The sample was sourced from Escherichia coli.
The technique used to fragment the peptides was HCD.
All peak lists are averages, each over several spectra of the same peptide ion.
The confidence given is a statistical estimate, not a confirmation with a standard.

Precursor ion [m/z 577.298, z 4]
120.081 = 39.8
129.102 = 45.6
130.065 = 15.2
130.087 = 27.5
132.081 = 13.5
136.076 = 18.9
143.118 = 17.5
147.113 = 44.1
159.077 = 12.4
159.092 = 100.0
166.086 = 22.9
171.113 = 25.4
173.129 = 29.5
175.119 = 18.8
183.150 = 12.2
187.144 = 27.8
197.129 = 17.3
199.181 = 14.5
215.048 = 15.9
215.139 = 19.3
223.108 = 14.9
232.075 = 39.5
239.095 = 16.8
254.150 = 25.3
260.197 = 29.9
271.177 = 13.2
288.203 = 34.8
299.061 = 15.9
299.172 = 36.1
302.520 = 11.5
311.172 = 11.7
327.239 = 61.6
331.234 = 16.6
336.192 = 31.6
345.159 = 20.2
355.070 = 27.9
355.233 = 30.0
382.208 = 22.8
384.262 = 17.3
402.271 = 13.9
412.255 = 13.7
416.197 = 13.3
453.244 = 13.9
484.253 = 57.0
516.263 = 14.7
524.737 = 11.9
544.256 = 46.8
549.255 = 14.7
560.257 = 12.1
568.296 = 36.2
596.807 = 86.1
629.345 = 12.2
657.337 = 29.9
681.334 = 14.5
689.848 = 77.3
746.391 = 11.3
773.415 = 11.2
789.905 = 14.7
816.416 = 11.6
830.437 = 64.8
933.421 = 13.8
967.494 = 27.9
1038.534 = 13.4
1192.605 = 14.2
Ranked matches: {"AC(cam)IAAGIASLWGPAHGGANEAALK": "secure, 99%"}
Calculated mass: 2305.1637 Da
Intensity explained: 58%
Bond coverage: 18 of 23
Residues whose order the peaks leave open: A1-C2, A5-G6, G17-E20
Peak assignments: y1-H2O (129.102); y1-NH3 (130.087); GI-CO internal (143.118); y1 (147.113); AS internal (159.077); imm(W) (159.092); GI internal (171.113); b2 (232.075); y2 (260.197); y3 (331.234); b3 (345.159); y4-H2O (384.262); y4 (402.271); b4 (416.197); y10²⁺ (484.253); a6 (516.263); b6 (544.256); y12²⁺ (568.296); y13²⁺ (596.807); a7 (629.345); b7 (657.337); y14-NH3²⁺ (681.334); y14²⁺ (689.848); y15²⁺ (746.391); y8 (773.415); y16²⁺ (789.905); y17-H2O²⁺ (816.416); y9 (830.437); y10 (967.494); y11 (1038.534); y13 (1192.605)